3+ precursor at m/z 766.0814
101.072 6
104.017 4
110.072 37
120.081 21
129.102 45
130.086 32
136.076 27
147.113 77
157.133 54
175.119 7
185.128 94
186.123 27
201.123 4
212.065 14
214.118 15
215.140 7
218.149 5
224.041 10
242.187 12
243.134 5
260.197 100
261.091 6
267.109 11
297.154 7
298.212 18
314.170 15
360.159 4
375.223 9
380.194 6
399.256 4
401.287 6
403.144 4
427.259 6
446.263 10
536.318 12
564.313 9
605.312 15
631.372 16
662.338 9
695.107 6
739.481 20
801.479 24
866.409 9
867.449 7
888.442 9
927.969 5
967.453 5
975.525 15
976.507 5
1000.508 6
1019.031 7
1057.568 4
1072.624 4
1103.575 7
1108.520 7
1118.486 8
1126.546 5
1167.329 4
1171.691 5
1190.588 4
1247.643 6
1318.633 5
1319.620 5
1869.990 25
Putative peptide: IALEHGVRPVVGTTGFSEADLK 99%
Chemical formula: C102H166N28O32
Bonds covered: 11 of 21
Source protein: 4-hydroxy-tetrahydrodipicolinate reductase (dapB, P42976)
Taxon: Bacillus subtilis
Precursor neutral mass: 2295.222 Da
Labelled peaks: 110.072 is immonium H | 120.081 is immonium F | 129.102 is y1-18 | 130.086 is y1-17 | 147.113 is y1 | 157.133 is a2 | 185.128 is b2 | 215.140 is LE-28 internal | 242.187 is y2-18 | 243.134 is LE internal | 260.197 is y2 | 267.109 is EH internal | 298.212 is b3 | 314.170 is ALE internal | 375.223 is y3 | 380.194 is LEH internal | 403.144 is SEAD internal | 427.259 is b4 | 446.263 is y4 | 536.318 is a5 | 564.313 is b5 | 662.338 is y6 | 1019.031 is b20^2 | 1072.624 is b10 | 1108.520 is y11-17 | 1171.691 is b11 | 1869.990 is y18

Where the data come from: The sample originates from Bacillus subtilis subsp. subtilis str. 168. Sample conditions: strain: 168. Proteolysis: trypsin. The instrument used was Q Exactive.